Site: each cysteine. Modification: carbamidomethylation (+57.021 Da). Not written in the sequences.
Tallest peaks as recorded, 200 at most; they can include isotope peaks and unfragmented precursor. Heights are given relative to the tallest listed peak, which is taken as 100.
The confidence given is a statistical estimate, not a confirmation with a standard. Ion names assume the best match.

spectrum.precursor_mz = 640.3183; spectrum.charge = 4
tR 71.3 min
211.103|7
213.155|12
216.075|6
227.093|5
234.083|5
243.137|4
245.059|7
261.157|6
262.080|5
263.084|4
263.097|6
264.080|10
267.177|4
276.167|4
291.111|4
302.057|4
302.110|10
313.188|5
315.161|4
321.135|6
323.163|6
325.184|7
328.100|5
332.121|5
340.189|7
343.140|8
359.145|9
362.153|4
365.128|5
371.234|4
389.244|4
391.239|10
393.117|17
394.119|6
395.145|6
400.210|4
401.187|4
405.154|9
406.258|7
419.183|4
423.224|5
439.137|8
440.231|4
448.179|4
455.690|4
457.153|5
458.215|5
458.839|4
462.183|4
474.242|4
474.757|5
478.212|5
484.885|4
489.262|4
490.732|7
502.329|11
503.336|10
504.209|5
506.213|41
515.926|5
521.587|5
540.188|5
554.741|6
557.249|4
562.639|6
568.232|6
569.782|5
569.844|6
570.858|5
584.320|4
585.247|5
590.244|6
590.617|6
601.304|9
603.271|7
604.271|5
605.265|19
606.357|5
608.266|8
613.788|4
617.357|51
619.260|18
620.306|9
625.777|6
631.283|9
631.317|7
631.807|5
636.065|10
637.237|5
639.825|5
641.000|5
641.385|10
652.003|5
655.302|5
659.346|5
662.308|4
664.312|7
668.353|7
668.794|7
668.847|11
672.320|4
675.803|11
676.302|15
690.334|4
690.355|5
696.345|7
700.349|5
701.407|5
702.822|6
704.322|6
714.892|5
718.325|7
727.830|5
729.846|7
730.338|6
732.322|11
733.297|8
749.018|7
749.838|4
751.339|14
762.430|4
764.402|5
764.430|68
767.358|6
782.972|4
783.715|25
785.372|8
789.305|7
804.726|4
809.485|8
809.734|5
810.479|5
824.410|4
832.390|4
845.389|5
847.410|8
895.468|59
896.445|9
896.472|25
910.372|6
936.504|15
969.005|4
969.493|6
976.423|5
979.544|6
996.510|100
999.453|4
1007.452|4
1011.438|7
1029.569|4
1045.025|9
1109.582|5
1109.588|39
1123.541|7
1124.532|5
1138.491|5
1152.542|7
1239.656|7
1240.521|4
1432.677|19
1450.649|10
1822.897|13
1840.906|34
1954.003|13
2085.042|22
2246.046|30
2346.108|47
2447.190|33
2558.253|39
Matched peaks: y3 389.244 | y4 502.329 | y5 617.357 | y6 764.430 | y7 895.468 | y8 996.510 | y9 1109.588 | y11^2 668.353 | y15 1840.906 | y16 1954.003 | y16^3 652.003 | y17 2085.042 | y18^3 749.018 | y19 2346.108 | b2 213.155 | b4 474.242 | b5 605.265 | b14^2 832.390 | b20^3 804.726 | y11-18^2 659.346 | y15-18 1822.897 | b6-18 700.349 | b7-18 847.410 | b12-17 1432.677 | precursor-17^4 636.065 | precursor 2558.253 | int(DDPE) 457.153 | y7 M+1 896.472
Match: IVTCMIFKDDPEITMFDLNKK (99%)
Mods: only the fixed ones | Theoretical neutral mass: 2557.2630 Da | Precursor mass error: -7.4 ppm | Intensity explained: 40% | Cleavages seen: 14 of 20 | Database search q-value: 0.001 | Observed mass: 2557.244 Da | Stretches of unproven order: I1-V2, F7-D10, P11-E12, N19-K20

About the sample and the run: Digestion: trypsin.